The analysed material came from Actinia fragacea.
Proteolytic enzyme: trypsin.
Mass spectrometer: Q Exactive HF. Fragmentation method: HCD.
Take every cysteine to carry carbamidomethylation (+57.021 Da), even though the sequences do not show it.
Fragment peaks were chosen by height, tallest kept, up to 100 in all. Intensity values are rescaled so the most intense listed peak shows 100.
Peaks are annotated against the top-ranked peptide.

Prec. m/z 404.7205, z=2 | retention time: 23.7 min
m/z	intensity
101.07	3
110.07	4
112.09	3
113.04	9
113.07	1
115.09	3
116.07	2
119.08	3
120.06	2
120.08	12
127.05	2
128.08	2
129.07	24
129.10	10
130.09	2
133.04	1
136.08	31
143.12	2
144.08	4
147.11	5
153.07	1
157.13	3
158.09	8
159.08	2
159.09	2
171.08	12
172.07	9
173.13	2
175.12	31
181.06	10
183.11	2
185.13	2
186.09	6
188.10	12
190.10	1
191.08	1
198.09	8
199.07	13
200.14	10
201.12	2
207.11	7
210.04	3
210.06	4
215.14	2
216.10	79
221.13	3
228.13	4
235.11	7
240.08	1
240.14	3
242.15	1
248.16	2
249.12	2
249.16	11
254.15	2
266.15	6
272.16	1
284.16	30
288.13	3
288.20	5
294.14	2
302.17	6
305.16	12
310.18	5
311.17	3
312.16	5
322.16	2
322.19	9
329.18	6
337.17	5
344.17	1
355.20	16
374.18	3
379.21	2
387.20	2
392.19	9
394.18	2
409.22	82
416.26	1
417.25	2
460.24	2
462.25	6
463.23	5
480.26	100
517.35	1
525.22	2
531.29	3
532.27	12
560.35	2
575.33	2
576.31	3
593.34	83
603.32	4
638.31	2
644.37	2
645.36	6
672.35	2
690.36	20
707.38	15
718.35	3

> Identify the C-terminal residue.
It is arginine (R).

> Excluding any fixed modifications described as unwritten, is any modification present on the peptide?
No, none.

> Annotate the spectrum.
175.12 -> y1 +R, 322.19 -> y2 +F, 409.22 -> y3 +S, 480.26 -> y4 +A, 593.34 -> y5 +L, 707.38 -> y6 +N, 216.10 -> b2 +TN, 329.18 -> b3 +L, 158.09 -> y1-NH3, 305.16 -> y2-NH3, 392.19 -> y3-NH3, 462.25 -> y4-H2O, 463.23 -> y4-NH3, 575.33 -> y5-H2O, 576.31 -> y5-NH3, 690.36 -> y6-NH3, 198.09 -> b2-H2O, 199.07 -> b2-NH3, 311.17 -> b3-H2O, 312.16 -> b3-NH3, 188.10 -> a2, 157.13 -> int. LA-CO, 159.08 -> int. AS, 185.13 -> int. LA, 200.14 -> int. NL-CO, 207.11 -> int. SF-CO, 228.13 -> int. NL, 235.11 -> int. SF, 254.15 -> int. LAS-H2O, 272.16 -> int. LAS, 112.09 -> Imm-R-NH3, 120.08 -> Imm-F

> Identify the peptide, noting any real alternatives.
TNLASFR
Assignment confidence: near certain

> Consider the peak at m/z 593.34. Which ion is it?
The ion observed at m/z 593.34 is y5. It represents the last 5 residues (LASFR), charge 1+.

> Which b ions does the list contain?
b2 and b3.

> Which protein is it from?
Uncharacterized protein LOC116304714 (LOC116304714, A0A6P8ITV1, Actinia tenebrosa), residues 115 to 121.

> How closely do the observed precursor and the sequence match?
The mass error is +3.1 ppm, as the calculated m/z is 404.7192.